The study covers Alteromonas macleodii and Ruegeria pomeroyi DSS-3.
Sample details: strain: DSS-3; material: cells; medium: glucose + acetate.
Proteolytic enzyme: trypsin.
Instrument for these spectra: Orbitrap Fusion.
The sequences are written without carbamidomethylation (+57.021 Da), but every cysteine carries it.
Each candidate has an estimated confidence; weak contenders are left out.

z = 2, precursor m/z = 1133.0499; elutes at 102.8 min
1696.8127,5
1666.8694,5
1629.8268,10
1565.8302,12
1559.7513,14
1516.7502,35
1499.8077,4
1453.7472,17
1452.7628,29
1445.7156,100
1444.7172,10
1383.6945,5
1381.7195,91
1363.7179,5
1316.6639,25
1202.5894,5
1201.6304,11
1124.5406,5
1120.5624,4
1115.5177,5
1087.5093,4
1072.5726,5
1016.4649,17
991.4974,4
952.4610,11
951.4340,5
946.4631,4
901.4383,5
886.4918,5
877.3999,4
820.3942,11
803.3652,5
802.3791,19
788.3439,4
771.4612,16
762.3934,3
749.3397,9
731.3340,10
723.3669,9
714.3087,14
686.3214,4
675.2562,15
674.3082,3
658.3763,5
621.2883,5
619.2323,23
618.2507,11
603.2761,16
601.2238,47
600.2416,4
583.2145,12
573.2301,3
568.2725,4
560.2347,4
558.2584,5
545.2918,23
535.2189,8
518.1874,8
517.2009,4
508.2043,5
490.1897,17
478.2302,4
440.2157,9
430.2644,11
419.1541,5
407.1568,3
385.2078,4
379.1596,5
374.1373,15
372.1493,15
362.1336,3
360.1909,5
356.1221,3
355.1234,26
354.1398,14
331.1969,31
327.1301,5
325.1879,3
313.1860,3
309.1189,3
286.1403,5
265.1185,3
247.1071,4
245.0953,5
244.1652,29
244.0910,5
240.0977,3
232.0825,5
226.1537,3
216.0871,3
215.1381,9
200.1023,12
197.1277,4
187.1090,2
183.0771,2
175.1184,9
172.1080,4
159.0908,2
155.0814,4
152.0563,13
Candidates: {"QAGDYTLAPM[Oxidation]ESVDLIDVSPK": "99%"}
Molecular formula: C98H157N23O36S; Calculated monoisotopic mass: 2264.0882 Da; Bond coverage: 15 of 20; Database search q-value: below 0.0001; Source protein: DNA-directed RNA polymerase subunit beta (rpoB, Q5LMQ5); Location: 658-678; Precursor neutral mass: 2264.085 Da
Ion assignments: 172.1080 a2 | 183.0771 b2-NH3 | 187.1090 internal SV | 197.1277 internal TL-H2O | 200.1023 b2 | 215.1381 internal TL | 226.1537 y2-H2O | 240.0977 b3-NH3 | 244.0910 internal AGD | 244.1652 y2 | 245.0953 internal PM[Oxidation] | 247.1071 internal YT-H2O | 265.1185 internal YT | 313.1860 y3-H2O | 331.1969 y3 | 354.1398 b4-H2O | 355.1234 b4-NH3 | 372.1493 b4 | 374.1373 internal PM[Oxidation]E | 407.1568 internal AGDY | 430.2644 y4 | 517.2009 b5-H2O | 518.1874 b5-NH3 | 535.2189 b5 | 545.2918 y5 | 560.2347 internal PM[Oxidation]ESV | 618.2507 b6-H2O | 619.2323 b6-NH3 | 658.3763 y6 | 723.3669 y13++ | 731.3340 b7-H2O | 749.3397 b7 | 771.4612 y7 | 802.3791 b8-H2O | 803.3652 b8-NH3 | 886.4918 y8 | 1072.5726 y10 | 1124.5406 parent-NH3++ | 1201.6304 y11 | 1381.7195 y13-CH4SO | 1445.7156 y13 | 1452.7628 y14-CH4SO | 1516.7502 y14 | 1565.8302 y15-CH4SO | 1629.8268 y15